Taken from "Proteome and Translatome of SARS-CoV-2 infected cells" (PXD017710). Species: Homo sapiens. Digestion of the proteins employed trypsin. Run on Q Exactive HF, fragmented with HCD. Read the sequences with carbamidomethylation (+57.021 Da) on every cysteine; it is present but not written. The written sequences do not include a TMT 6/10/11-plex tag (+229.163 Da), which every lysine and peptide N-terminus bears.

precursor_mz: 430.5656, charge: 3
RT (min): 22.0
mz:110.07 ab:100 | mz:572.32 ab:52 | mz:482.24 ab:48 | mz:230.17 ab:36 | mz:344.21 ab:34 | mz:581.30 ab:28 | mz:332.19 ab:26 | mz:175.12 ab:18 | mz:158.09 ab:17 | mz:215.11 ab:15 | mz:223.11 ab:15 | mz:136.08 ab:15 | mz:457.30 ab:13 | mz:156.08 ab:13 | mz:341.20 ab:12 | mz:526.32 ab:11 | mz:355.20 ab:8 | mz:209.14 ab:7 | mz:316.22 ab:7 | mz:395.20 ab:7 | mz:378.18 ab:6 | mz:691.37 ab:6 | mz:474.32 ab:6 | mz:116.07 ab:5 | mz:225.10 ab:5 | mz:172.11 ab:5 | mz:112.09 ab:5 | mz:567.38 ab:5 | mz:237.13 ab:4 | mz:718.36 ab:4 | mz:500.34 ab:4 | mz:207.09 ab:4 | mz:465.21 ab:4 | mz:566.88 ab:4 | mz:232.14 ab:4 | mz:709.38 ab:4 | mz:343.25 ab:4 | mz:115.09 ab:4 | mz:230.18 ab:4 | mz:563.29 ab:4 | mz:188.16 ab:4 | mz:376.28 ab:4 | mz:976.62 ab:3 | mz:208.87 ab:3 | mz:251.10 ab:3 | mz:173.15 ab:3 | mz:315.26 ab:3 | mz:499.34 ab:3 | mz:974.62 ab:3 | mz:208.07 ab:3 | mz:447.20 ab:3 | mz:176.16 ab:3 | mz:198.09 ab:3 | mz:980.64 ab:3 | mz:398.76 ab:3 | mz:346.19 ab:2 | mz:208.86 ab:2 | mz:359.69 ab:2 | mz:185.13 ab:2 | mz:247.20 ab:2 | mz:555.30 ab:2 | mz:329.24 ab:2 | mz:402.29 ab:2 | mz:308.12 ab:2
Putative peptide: NLN[Deamidated]HVSYGR (confidence 99%)
Modifications: deamidation on N3
Chemical formula: C53[13C]4H89N16[15N]O17
Mass error: +1.8 ppm
Bond coverage: 8 of 8
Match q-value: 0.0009
Order taken from the database: none
Explained peaks: 110.07 (immonium H) | 112.09 (immonium R-NH3) | 136.08 (immonium Y) | 158.09 (y1-NH3) | 175.12 (y1) | 209.14 (int(HV-CO)) | 215.11 (y2-NH3) | 223.11 (int(SY-CO)) | 230.17 (cleaved tag) | 232.14 (y2) | 237.13 (int(HV)) | 251.10 (int(SY)) | 308.12 (int(SYG)) | 316.22 (a1) | 344.21 (b1) | 346.19 (b4-H2O++) | 355.20 (b4++) | 359.69 (y6++) | 378.18 (y3-NH3) | 395.20 (y3) | 457.30 (b2) | 465.21 (y4-NH3) | 482.24 (y4) | 555.30 (b3-NH3) | 563.29 (y5-H2O) | 572.32 (b3) | 581.30 (y5) | 691.37 (b4-H2O) | 709.38 (b4) | 718.36 (y6)